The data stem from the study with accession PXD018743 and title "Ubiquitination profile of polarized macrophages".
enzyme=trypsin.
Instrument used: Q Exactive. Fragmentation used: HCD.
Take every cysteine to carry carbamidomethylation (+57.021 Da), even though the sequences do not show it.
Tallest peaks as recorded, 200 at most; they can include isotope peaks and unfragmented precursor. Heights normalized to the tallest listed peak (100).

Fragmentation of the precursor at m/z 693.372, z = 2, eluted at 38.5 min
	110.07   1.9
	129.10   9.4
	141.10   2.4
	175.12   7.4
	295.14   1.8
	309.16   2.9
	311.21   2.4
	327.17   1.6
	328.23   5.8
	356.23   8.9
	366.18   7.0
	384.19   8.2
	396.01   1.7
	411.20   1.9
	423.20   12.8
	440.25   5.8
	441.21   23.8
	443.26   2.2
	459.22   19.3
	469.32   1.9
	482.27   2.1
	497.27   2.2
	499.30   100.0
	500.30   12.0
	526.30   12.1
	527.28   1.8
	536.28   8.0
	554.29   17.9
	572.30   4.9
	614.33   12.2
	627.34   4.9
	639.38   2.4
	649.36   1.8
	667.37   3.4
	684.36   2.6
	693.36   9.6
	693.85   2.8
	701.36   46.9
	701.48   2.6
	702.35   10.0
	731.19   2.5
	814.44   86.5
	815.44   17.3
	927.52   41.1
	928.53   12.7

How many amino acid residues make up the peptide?
The peptide is 11 residues long.

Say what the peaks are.
175.12 is y1; 328.23 is internal K[+114.0429]I-CO; 356.23 is internal K[+114.0429]I; 441.21 is b3-H2O; 443.26 is internal SK[+114.0429]I; 459.22 is b3; 469.32 is internal K[+114.0429]IL; 482.27 is y4-NH3; 499.30 is y4; 500.30 is y4 isotope; 554.29 is b4-H2O; 572.30 is b4; 614.33 is y5; 667.37 is b5-H2O; 684.36 is p-H2O++; 701.36 is y6; 814.44 is y7; 815.44 is y7 isotope; 927.52 is y8; 928.53 is y8 isotope

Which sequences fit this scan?
#1 ESK[+114.0429]ILSDPNIR - confident, 99%

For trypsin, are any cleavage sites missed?
No site was missed.

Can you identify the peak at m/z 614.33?
That peak, m/z 614.33, is y5: the last 5 residues (DPNIR), charge 1+.

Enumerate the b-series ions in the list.
b3 and b4.

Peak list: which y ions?
y1, y4, y5, y6, y7 and y8.